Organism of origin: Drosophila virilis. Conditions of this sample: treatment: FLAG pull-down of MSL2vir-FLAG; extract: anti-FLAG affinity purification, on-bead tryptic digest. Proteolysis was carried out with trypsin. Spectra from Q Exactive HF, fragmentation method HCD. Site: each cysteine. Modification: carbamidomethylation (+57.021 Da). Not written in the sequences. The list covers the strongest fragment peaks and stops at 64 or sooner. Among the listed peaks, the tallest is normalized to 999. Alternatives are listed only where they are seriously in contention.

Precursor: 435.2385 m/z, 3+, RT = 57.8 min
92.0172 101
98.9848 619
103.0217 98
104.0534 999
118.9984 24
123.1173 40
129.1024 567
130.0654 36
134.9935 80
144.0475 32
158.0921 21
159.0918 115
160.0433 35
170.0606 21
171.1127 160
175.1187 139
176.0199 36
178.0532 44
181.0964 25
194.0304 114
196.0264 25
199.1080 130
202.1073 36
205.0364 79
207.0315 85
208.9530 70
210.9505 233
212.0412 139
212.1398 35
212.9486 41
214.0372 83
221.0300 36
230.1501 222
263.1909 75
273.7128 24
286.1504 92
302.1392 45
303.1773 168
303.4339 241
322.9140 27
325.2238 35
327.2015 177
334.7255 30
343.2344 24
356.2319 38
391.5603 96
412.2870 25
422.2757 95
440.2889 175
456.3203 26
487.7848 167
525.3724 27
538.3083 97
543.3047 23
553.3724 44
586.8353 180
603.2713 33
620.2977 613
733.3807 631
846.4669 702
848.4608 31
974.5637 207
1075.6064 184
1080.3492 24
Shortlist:
1. MPTKLLWMQR | 0.99
Modifications: none
Formula: C59H98N16O13S2
Cleavages seen: 8 of 9
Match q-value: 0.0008
Source protein: Ribosomal protein L19 (Dvir\GJ22263, B4LL16)
Location: 89-98
Observed mass: 1302.694 Da
Order not shown by the fragments: W7-M8
What each peak is: y1 +R (175.1187), y2 +Q (303.1773), y4 +WM (620.2977), y5 +L (733.3807), y6 +L (846.4669), y7 +K (974.5637), y7^2+ (487.7848), y8 +T (1075.6064), y8^2+ (538.3083), y9^2+ +P (586.8353), y9^3+ (391.5603), y1-NH3 (158.0921), y2-NH3 (286.1504), y4-NH3 (603.2713), y4-NH3^2+ (302.1392), internal PT-CO (171.1127), internal PT-H2O (181.0964), internal PT (199.1080), internal TK-H2O (212.1398), internal TK (230.1501), internal TKL-H2O (325.2238), internal PTK (327.2015), internal TKL (343.2344), internal PTKL (440.2889), internal TKLL (456.3203), internal PTKLL (553.3724), imm M (104.0534), imm W (159.0918)